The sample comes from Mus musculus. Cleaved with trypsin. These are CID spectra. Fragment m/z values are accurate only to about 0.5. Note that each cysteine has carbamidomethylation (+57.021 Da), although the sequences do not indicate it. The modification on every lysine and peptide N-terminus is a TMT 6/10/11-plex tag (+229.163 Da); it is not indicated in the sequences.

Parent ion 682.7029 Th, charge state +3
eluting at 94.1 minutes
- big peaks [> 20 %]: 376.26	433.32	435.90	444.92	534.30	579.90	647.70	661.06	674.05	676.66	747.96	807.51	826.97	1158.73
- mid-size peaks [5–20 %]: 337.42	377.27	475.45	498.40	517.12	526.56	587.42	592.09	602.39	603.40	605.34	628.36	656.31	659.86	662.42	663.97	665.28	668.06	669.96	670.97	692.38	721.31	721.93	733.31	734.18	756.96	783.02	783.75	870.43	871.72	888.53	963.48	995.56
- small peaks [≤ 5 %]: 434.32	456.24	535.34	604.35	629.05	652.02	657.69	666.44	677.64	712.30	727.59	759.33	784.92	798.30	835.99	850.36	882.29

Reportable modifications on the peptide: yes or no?
No.

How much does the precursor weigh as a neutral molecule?
A neutral mass of 2045.087 Da follows from (m/z − 1.00728) × 3.

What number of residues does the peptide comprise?
Residues: 14.

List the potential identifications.
* VYTCEIYPVSATGK | 0.99

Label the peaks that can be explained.
376.26 is y1 | 377.27 is y1 isotope | 433.32 is y2 | 434.32 is y2 isotope | 435.90 is y7-H2O++ | 444.92 is y7++ | 498.40 is b6++ | 534.30 is y3 | 535.34 is y3 isotope | 579.90 is b7++ | 587.42 is y4-H2O | 605.34 is y4 | 628.36 is b8++ | 647.70 is y10++ | 676.66 is prec-H2O+++ | 692.38 is y5 | 721.31 is b10++ | 727.59 is y11++ | 747.96 is b11-H2O++ | 756.96 is b11++ | 807.51 is b12++ | 826.97 is b13-H2O++ | 835.99 is b13++ | 888.53 is y7 | 995.56 is b6

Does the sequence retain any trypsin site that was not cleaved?
Zero.

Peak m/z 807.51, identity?
At m/z 807.51 the ion is b12++, which denotes the first 12 residues (VYTCEIYPVSAT), charge 2+.

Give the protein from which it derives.
E3 ubiquitin-protein ligase MYCBP2 (Mycbp2, Q7TPH6), residues 1472 to 1485.